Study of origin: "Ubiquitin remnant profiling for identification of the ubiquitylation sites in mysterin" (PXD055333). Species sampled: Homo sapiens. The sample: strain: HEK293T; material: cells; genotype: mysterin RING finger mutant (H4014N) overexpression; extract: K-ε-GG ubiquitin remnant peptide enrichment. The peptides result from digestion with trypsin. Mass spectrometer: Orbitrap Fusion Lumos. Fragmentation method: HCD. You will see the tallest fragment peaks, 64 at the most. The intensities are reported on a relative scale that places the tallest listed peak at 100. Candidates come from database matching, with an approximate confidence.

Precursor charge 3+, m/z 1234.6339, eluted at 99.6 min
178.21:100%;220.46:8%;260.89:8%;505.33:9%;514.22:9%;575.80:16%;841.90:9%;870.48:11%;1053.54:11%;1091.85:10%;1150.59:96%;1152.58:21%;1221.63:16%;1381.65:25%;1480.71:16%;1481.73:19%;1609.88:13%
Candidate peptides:
- QSLGELIGTLNAAK[GG]VPADTEVVC[Carbamidomethyl]APPTAYIDFAR, probability 0.60
Ion assignments: 1150.59 = y10 | 1381.65 = y12 | 1481.73 = y13 M+1 | 575.80 = y10^2 | 1221.63 = y11 | 1480.71 = y13 | 1609.88 = b15 | 1053.54 = y9 | 514.22 = int PADTE